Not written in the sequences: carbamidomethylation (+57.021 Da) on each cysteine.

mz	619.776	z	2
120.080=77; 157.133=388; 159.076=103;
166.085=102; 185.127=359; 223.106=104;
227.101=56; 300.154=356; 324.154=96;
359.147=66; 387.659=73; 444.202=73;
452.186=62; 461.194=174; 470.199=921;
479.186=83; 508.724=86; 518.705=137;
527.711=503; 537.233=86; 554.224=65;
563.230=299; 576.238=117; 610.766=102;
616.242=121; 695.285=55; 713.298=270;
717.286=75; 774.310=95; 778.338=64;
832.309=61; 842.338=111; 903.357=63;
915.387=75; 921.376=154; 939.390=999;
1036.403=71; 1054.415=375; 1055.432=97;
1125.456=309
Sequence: IADPEHDHTGF
Confidence: confident, 99%
Competing matches: n/a
Elemental formula: C54H75N15O19
Calculated mass: 1237.5364 Da
Bond coverage: 10 of 10
Source protein: Mitogen-activated protein kinase 3 (MAPK3, P27361)
Residues: 190-200
Neutral mass: 1237.537 Da
Stretches of unproven order: none
Ion assignments:
120.080=77 (imm F); 157.133=388 (a2); 159.076=103 (TG internal);
166.085=102 (y1); 185.127=359 (b2); 223.106=104 (y2);
227.101=56 (PE internal); 300.154=356 (b3); 324.154=96 (y3);
359.147=66 (unknown); 387.659=73 (unknown); 444.202=73 (unknown);
452.186=62 (unknown); 461.194=174 (y8-H2O++); 470.199=921 (y8++);
479.186=83 (DPEH internal); 508.724=86 (b9++); 518.705=137 (y9-H2O++);
527.711=503 (y9++); 537.233=86 (b10++); 554.224=65 (y10-H2O++);
563.230=299 (y10++); 576.238=117 (y5); 610.766=102 (parent-H2O++);
616.242=121 (PEHDH internal); 695.285=55 (y6-H2O); 713.298=270 (y6);
717.286=75 (PEHDHT internal); 774.310=95 (unknown); 778.338=64 (b7);
832.309=61 (unknown); 842.338=111 (y7); 903.357=63 (unknown);
915.387=75 (b8); 921.376=154 (y8-H2O); 939.390=999 (y8);
1036.403=71 (y9-H2O); 1054.415=375 (y9); 1055.432=97 (unknown);
1125.456=309 (y10)

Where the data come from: Sample source (organism): Homo sapiens. Ion dissociation was performed by HCD.